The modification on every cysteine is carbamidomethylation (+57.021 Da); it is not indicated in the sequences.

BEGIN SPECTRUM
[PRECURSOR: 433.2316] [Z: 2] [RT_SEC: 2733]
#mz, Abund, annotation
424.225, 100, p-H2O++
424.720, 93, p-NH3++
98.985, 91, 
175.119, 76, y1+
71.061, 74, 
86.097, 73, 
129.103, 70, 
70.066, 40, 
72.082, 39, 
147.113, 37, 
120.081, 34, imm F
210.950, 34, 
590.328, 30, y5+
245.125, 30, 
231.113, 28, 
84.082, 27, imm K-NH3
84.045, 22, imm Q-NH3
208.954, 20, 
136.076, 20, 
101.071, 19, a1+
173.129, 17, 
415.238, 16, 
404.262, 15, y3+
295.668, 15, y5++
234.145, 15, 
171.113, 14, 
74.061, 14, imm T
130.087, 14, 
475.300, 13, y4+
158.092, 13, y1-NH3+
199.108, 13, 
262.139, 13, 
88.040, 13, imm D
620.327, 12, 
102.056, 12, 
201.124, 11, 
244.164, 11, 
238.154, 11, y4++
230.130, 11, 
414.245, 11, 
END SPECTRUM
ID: QFDATKR (confidence 95%)
Theoretical neutral mass: 864.4454 Da
Precursor mass error: +3.8 ppm
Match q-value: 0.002
Protein: Serine/arginine (SR)-type shuttling mRNA binding protein GBP2 (GBP2, P25555)
Residues: 112-118
Protein's organism: Saccharomyces cerevisiae
Observed mass: 864.449 Da
Residues whose order the peaks leave open: Q1-F2, T5-K6

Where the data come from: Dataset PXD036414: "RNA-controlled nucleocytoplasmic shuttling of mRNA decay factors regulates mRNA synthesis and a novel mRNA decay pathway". This one is from Saccharomyces cerevisiae. Recorded for this sample: treatment: anti-FLAG pull-down (bait Xrn1-FLAG); extract: SDS-PAGE in-gel tryptic digest. Cleaved with trypsin. Instrument: Q Exactive; fragmentation: HCD.